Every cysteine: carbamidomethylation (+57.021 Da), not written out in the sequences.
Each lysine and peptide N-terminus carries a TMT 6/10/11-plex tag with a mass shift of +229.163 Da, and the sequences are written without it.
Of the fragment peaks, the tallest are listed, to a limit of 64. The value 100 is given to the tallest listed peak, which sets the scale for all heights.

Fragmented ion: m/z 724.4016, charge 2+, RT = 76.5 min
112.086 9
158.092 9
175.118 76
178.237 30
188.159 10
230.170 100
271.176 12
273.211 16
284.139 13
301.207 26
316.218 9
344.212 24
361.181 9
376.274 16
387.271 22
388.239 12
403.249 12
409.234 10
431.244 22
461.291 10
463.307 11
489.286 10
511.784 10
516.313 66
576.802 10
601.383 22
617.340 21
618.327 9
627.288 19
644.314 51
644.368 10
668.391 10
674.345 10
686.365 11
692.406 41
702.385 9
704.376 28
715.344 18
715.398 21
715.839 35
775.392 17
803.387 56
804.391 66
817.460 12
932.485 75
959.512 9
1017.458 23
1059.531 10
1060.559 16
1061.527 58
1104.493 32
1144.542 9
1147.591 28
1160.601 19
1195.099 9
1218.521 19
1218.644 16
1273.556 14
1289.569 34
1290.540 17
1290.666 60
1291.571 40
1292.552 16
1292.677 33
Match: ASTQSLDEVLR
Posterior probability: 99%
Elemental formula: C58[13C]4H107N16[15N]O22 | Mass error: +0.4 ppm | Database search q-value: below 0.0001 | Precursor neutral mass: 1446.789 Da
Peak identities: 112.086 (R-NH3 immonium), 158.092 (y1-NH3), 175.118 (y1), 230.170 (cleaved tag), 271.176 (y2-NH3), 273.211 (a1), 301.207 (b1), 387.271 (y3), 388.239 (b2), 461.291 (a3), 489.286 (b3), 516.313 (y4), 617.340 (b4), 686.365 (b5-H2O), 704.376 (b5), 715.398 (p-H2O^2), 817.460 (b6), 932.485 (b7), 959.512 (y8), 1060.559 (y9), 1061.527 (b8), 1147.591 (y10), 1160.601 (b9)
Probable co-eluting peptide: NSWGEPWGER/2 at m/z 723.85, with 361.181 (y3), 431.244 (b2), 644.314 (y5), 674.345 (b4), 803.387 (b5)

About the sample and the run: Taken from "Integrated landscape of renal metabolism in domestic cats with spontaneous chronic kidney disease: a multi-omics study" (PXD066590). Origin (species): Felis catus. Digestion enzyme: trypsin. Measured on Orbitrap Fusion Lumos.